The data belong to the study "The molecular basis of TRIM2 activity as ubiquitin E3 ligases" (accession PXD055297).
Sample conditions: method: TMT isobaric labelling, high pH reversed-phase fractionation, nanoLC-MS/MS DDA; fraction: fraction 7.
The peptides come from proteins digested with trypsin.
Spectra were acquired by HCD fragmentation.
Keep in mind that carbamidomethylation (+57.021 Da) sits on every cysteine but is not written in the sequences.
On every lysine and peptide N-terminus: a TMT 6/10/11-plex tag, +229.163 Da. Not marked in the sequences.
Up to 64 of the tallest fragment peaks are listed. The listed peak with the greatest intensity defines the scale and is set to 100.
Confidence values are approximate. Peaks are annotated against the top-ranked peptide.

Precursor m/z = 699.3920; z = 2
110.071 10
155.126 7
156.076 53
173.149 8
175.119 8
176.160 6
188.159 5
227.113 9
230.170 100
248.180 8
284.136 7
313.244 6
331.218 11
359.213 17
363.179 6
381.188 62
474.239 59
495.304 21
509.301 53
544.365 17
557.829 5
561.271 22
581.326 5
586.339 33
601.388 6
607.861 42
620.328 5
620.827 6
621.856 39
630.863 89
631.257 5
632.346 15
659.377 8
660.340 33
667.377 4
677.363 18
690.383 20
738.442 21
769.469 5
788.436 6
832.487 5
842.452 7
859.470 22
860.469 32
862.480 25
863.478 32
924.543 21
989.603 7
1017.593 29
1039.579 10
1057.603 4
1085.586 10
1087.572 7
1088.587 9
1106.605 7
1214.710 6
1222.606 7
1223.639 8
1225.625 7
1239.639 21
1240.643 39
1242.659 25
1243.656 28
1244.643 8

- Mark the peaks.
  {"230.170": "whole tag", "381.188": "y4", "474.239": "b2", "509.301": "b5^2", "156.076": "y1", "621.856": "b8^2", "586.339": "b7^2", "660.340": "b4", "1017.593": "b5", "561.271": "b3", "738.442": "y5", "924.543": "y7", "690.383": "parent-18^2", "544.365": "internal-SVK", "359.213": "b1", "632.346": "a4", "331.218": "a1", "110.071": "imm H", "1039.579": "y8", "227.113": "y2", "284.136": "y3", "989.603": "a5", "363.179": "y4-18", "557.829": "b6^2"}

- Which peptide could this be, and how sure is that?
  1. EDSVKPGAH (near certain)

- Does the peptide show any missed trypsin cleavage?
  There are none.

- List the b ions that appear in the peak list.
  b1, b2, b3, b4, b5, b6, b7 and b8.